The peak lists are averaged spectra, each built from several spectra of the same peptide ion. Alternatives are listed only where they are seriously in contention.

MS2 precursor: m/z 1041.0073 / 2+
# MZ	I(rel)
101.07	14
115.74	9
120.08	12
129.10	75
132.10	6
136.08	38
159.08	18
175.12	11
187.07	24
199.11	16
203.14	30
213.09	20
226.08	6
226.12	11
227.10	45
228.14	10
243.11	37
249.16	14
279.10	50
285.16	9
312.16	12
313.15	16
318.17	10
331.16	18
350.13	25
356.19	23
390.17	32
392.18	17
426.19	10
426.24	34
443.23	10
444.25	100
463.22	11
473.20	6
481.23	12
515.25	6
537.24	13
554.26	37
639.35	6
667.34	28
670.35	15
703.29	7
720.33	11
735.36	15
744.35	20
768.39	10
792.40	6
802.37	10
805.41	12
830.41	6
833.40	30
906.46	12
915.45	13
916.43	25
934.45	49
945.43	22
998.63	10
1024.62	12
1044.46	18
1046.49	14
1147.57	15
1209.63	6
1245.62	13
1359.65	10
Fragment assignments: 101.07 = Imm-Q; 132.10 = y(1); 136.08 = Imm-Y; 203.14 = y(2); 312.16 = internal PDV; 313.15 = b(3)-H2O; 318.17 = y(3); 331.16 = b(3); 350.13 = internal YDA; 356.19 = internal NQL; 390.17 = internal PEY; 392.18 = internal LYD; 426.24 = b(4)-H2O; 444.25 = b(4); 463.22 = y(4)-H2O; 481.23 = y(4); 554.26 = internal PDVNQ; 667.34 = internal PDVNQL; 670.35 = b(6); 703.29 = internal PEYTPD; 735.36 = b(13)-H2O²⁺; 744.35 = b(13)²⁺; 792.40 = b(14)-NH3²⁺; 805.41 = a(7); 833.40 = b(7); 906.46 = a(8); 916.43 = b(8)-H2O; 934.45 = b(8); 1147.57 = y(10); 1245.62 = b(11); 1359.65 = b(12)
Peptide call: SDKLPEYTPDVNQLYDAL [99%]
Modified residues: none; Chemical formula: C93H141N21O33; Calculated monoisotopic mass: 2080.0001 Da; Explained intensity: 56%; Bond coverage: 12 of 17; Species: Escherichia coli

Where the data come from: Species: Escherichia coli. Frag. method: HCD.